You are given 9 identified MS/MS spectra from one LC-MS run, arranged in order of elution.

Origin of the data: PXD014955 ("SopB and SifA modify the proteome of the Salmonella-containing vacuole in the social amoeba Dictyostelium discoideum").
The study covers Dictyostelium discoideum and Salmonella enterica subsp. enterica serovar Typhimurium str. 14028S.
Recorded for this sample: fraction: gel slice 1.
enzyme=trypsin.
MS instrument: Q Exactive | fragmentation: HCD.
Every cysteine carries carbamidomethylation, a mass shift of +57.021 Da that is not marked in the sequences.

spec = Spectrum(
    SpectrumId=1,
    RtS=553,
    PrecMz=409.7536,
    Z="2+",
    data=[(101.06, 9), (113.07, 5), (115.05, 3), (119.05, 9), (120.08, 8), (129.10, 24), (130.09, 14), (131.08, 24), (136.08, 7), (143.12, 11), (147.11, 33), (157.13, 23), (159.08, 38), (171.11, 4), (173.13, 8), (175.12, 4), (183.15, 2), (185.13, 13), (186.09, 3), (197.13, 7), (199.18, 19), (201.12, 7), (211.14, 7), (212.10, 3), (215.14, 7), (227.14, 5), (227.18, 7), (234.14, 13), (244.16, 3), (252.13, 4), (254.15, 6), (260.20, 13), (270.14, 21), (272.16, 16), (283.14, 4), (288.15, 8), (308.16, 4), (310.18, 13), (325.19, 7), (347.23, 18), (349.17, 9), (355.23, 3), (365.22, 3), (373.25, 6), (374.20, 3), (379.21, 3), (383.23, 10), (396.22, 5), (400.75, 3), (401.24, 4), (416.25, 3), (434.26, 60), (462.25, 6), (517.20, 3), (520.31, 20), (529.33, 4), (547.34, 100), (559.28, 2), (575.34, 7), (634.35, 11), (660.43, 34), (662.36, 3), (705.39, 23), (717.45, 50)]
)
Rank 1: TGIISSIK 99%
Mods: none; Formula: C36H67N9O12; Theoretical neutral mass: 817.4909 Da; Error: +2.1 ppm; Precursor neutral mass: 817.493 Da
Fragment assignments:
147.11,y1
260.20,y2
347.23,y3
434.26,y4
547.34,y5
660.43,y6
717.45,y7
159.08,b2
272.16,b3
129.10,y1-H2O
130.09,y1-NH3
416.25,y4-H2O
529.33,y5-H2O
254.15,b3-H2O
131.08,a2
244.16,a3
401.24,p-NH3^2
143.12,internal GI-CO
171.11,internal GI
173.13,internal IS-CO
199.18,internal II-CO
201.12,internal IS
227.18,internal II
270.14,internal ISS-H2O
288.15,internal ISS

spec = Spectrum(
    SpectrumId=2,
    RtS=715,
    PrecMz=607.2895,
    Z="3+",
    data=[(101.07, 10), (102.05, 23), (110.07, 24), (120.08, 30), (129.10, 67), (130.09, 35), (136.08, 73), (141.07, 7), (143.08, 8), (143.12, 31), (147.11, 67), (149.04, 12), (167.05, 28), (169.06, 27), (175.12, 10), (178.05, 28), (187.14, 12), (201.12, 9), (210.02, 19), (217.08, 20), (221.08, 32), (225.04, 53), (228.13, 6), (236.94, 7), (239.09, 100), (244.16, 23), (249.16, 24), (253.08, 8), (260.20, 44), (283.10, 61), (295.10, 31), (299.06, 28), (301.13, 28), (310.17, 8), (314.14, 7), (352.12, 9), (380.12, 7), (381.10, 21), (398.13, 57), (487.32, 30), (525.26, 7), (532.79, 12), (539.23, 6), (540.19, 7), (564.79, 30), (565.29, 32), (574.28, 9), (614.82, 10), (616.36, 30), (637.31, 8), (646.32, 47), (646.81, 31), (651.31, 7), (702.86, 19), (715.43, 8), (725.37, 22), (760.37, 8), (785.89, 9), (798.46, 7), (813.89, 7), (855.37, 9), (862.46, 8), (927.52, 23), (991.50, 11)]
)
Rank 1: EGNDLYHEM[Oxidation]VEAGVIK 99%
Mods: oxidation on M9; Formula: C78H122N20O28S; Theoretical neutral mass: 1818.8458 Da; Error: +0.5 ppm; Precursor neutral mass: 1818.847 Da
Fragment assignments:
147.11,y1
260.20,y2
487.32,y5
244.16,y5^2
616.36,y6
715.43,y7
862.46,y8
991.50,y9
564.79,y10^2
646.32,y11^2
702.86,y12^2
760.37,y13^2
129.10,y1-H2O
130.09,y1-NH3
798.46,y8-CH4SO
532.79,y10-CH4SO^2
637.31,y11-H2O^2
169.06,b2-H2O
283.10,b3-H2O
398.13,b4-H2O
102.05,a1
228.13,internal AGV
301.13,internal YH
110.07,H immonium
136.08,Y immonium
565.29,y10^2 isotope

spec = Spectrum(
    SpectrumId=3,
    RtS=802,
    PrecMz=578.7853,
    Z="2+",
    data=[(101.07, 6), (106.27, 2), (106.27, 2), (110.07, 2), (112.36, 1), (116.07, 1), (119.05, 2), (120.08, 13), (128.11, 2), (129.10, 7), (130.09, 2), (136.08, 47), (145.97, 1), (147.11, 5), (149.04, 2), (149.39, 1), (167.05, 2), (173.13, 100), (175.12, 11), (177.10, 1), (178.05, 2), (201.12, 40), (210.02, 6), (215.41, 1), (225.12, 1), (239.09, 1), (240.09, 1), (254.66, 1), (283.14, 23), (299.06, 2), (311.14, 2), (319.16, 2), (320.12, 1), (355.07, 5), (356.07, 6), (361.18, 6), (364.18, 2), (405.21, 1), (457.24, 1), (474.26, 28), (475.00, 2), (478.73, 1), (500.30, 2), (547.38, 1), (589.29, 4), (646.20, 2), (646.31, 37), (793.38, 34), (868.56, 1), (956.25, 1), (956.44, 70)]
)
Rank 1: TVYFGDIGER 99%
Mods: none; Formula: C52H77N13O17; Theoretical neutral mass: 1155.5560 Da; Error: +0.0 ppm; Precursor neutral mass: 1155.556 Da
Fragment assignments:
175.12,y1
361.18,y3
474.26,y4
589.29,y5
646.31,y6
793.38,y7
956.44,y8
201.12,b2
364.18,b3
457.24,y4-NH3
173.13,a2
283.14,internal YF-CO
311.14,internal YF
320.12,internal FGD
120.08,F immonium
136.08,Y immonium

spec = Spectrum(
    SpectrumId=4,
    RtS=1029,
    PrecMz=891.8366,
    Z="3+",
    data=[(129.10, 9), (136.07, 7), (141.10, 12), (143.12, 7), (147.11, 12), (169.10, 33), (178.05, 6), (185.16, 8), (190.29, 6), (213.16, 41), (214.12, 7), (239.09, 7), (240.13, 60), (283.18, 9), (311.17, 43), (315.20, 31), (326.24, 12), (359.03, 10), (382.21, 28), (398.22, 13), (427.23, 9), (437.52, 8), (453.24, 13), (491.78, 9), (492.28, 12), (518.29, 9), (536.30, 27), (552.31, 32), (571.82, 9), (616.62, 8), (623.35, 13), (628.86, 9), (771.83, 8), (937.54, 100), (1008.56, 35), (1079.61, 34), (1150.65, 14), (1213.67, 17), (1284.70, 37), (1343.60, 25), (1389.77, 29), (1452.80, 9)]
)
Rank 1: KVDSILSVSAAAAAPAAAAAPVAAAAAAPAK 90%
Mods: none; Formula: C118H201N33O37; Theoretical neutral mass: 2672.4861 Da; Error: +0.7 ppm; Precursor neutral mass: 2672.488 Da
Fragment assignments:
147.11,y1
315.20,y3
937.54,y11
1008.56,y12
1079.61,y13
1150.65,y14
1389.77,y17
536.30,b11^2
571.82,b12^2
1213.67,b13
1284.70,b14
1452.80,b16
129.10,y1-H2O
491.78,b10-H2O^2
141.10,internal AP-CO
169.10,internal AP
214.12,internal AAA
240.13,internal AAP
311.17,internal AAAP
382.21,internal PAAAA
453.24,internal PAAAAA

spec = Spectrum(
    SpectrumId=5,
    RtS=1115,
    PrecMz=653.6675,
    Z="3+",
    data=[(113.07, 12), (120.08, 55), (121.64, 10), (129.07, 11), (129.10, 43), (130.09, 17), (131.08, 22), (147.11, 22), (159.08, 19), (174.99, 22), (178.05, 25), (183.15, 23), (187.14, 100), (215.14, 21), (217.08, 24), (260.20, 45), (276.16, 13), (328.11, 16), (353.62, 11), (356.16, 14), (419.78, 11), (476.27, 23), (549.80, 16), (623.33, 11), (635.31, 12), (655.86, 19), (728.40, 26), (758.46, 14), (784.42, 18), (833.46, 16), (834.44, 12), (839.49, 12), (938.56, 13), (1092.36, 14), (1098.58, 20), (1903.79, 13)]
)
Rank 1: ASTDEFPLCVHLISLEK 99%
Mods: only the fixed ones; Formula: C87H139N21O28S; Theoretical neutral mass: 1957.9819 Da; Error: -0.6 ppm; Precursor neutral mass: 1957.981 Da
Fragment assignments:
147.11,y1
276.16,y2
476.27,y4
839.49,y7
938.56,y8
1098.58,y9
549.80,y9^2
728.40,y12^2
159.08,b2
129.10,y1-H2O
130.09,y1-NH3
784.42,y13-NH3^2
131.08,a2
120.08,F immonium

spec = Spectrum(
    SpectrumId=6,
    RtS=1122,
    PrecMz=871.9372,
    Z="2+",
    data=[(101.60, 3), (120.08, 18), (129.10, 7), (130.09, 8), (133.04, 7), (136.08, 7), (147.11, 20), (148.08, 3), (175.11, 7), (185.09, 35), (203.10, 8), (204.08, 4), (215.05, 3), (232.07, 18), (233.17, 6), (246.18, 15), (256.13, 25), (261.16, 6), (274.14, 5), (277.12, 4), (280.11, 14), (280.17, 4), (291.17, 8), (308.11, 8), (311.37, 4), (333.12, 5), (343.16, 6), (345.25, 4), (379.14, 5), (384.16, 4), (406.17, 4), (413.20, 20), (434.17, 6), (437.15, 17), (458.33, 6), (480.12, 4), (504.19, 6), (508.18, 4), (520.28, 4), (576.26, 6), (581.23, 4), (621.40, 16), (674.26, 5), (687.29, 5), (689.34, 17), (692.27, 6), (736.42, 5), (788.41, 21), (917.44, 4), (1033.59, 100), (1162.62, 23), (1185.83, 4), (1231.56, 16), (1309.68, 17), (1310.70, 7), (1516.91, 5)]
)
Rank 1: TTACFEPSLDYLVVK 99%
Mods: only the fixed ones; Formula: C79H123N17O25S; Theoretical neutral mass: 1741.8597 Da; Error: +0.1 ppm; Precursor neutral mass: 1741.860 Da
Fragment assignments:
147.11,y1
246.18,y2
345.25,y3
458.33,y4
621.40,y5
736.42,y6
1033.59,y9
1162.62,y10
203.10,b2
274.14,b3
434.17,b4
129.10,y1-H2O
130.09,y1-NH3
185.09,b2-H2O
256.13,b3-H2O
692.27,b6-H2O
175.11,a2
406.17,a4
204.08,internal AC-CO
232.07,internal AC
277.12,internal FE
280.11,internal CF-CO
308.11,internal CF
333.12,internal TAC
379.14,internal ACF
413.20,internal PSLD
437.15,internal CFE
508.18,internal ACFE
576.26,internal PSLDY
120.08,F immonium
133.04,C(cam) immonium
136.08,Y immonium

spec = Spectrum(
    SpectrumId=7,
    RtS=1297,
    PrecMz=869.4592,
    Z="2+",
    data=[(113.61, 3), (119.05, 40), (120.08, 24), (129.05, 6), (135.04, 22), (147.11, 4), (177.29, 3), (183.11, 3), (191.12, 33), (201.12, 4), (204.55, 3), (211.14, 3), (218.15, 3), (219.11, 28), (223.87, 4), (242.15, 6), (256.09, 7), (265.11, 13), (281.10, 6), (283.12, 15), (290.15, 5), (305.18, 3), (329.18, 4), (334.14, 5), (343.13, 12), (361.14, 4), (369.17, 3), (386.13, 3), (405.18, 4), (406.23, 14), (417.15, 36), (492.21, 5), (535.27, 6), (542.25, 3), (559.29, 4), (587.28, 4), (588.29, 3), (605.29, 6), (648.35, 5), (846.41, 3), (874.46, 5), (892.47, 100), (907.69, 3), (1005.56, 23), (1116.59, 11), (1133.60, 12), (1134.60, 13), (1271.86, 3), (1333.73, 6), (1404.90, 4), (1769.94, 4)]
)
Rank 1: AFADSLQIPFLETSAK 99%
Mods: none; Formula: C80H124N18O25; Theoretical neutral mass: 1736.8985 Da; Error: +3.1 ppm; Precursor neutral mass: 1736.904 Da
Fragment assignments:
147.11,y1
218.15,y2
305.18,y3
406.23,y4
535.27,y5
648.35,y6
892.47,y8
1005.56,y9
1133.60,y10
1333.73,y12
219.11,b2
290.15,b3
405.18,b4
492.21,b5
605.29,b6
201.12,y2-NH3
874.46,y8-H2O
1116.59,y10-NH3
587.28,b6-H2O
191.12,a2
211.14,internal IP
242.15,internal LQ
329.18,internal SLQ
334.14,internal FAD
120.08,F immonium
1134.60,y10 isotope

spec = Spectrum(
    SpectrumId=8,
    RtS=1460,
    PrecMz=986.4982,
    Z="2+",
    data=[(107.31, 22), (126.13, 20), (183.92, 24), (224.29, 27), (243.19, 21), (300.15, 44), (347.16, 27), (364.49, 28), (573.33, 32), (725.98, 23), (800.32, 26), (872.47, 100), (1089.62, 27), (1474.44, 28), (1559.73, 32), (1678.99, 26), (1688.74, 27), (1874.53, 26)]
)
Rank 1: EGIIDDTENLGEILLGDR 90%
Mods: none; Formula: C83H138N22O33; Theoretical neutral mass: 1970.9797 Da; Error: +1.1 ppm; Precursor neutral mass: 1970.982 Da
Fragment assignments:
347.16,y3
573.33,y5
872.47,y8
1559.73,y14
300.15,b3

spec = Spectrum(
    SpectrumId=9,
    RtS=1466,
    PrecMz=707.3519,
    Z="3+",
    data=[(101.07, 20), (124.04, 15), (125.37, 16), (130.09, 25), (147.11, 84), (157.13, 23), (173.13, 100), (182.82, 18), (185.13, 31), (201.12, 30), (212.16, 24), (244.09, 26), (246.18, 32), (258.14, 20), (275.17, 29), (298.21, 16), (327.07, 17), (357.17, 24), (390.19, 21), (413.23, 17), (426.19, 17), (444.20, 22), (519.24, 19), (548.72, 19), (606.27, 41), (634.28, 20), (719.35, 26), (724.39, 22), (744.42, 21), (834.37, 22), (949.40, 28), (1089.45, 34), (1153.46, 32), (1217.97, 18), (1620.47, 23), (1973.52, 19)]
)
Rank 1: SLQDIIAILGM[Oxidation]DDLSEDQK 99%
Mods: oxidation on M11; Formula: C89H150N22O35S; Theoretical neutral mass: 2119.0355 Da; Error: -0.8 ppm; Precursor neutral mass: 2119.034 Da
Fragment assignments:
147.11,y1
275.17,y2
390.19,y3
519.24,y4
606.27,y5
719.35,y6
834.37,y7
949.40,y8
548.72,y9^2
1153.46,y10
201.12,b2
444.20,b4
130.09,y1-NH3
258.14,y2-NH3
426.19,b4-H2O
724.39,b7-NH3
173.13,a2
157.13,internal IA-CO
185.13,internal IA
244.09,internal QD
298.21,internal IIA
357.17,internal LQD
413.23,internal DIIA
101.07,Q immonium